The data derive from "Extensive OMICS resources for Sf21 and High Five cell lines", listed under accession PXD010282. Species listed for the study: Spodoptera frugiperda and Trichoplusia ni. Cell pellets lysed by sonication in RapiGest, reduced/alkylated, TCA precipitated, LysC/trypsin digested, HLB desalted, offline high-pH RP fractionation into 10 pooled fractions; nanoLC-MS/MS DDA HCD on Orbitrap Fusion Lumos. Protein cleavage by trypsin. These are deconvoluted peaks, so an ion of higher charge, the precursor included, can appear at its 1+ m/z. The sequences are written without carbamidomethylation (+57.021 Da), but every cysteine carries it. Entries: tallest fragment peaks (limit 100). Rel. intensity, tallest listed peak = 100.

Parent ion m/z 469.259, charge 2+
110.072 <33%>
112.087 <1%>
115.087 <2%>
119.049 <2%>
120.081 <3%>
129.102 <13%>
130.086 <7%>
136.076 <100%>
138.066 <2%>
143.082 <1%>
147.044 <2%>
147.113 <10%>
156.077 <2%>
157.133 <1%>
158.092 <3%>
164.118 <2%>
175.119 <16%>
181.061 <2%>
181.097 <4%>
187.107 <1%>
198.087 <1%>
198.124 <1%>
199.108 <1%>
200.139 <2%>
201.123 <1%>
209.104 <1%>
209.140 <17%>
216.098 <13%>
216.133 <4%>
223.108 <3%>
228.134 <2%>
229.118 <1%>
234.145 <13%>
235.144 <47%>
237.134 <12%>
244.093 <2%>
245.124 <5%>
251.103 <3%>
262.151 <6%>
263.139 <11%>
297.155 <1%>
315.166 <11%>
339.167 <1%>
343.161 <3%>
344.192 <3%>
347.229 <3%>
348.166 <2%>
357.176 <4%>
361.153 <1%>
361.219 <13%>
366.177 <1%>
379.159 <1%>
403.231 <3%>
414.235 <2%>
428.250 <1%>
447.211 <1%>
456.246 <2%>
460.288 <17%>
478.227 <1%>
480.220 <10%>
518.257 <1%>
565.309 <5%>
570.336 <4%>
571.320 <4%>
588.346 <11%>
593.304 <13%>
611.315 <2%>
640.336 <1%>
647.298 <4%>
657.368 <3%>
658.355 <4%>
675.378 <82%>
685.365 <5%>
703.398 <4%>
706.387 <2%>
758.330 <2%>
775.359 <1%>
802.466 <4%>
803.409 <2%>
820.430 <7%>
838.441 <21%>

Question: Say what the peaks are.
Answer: 175.119 -> y1; 262.151 -> y2; 361.219 -> y3; 460.288 -> y4; 588.346 -> y5; 675.378 -> y6; 838.441 -> y7; 263.139 -> b2; 478.227 -> b4; 158.092 -> y1-NH3; 344.192 -> y3-NH3; 570.336 -> y5-H2O; 571.320 -> y5-NH3; 657.368 -> y6-H2O; 820.430 -> y7-H2O; 658.355 -> b6-H2O; 235.144 -> a2; 187.107 -> internal VS; 198.087 -> internal SQ-H2O; 200.139 -> internal QV-CO; 216.098 -> internal SQ; 223.108 -> internal YS-CO; 228.134 -> internal QV; 251.103 -> internal YS; 297.155 -> internal SQV-H2O; 315.166 -> internal SQV; 361.153 -> internal YSQ-H2O; 379.159 -> internal YSQ; 414.235 -> internal SQVV; 112.087 -> imm. R-NH3; 136.076 -> imm. Y

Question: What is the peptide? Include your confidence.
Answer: VYSQVVSR, 99%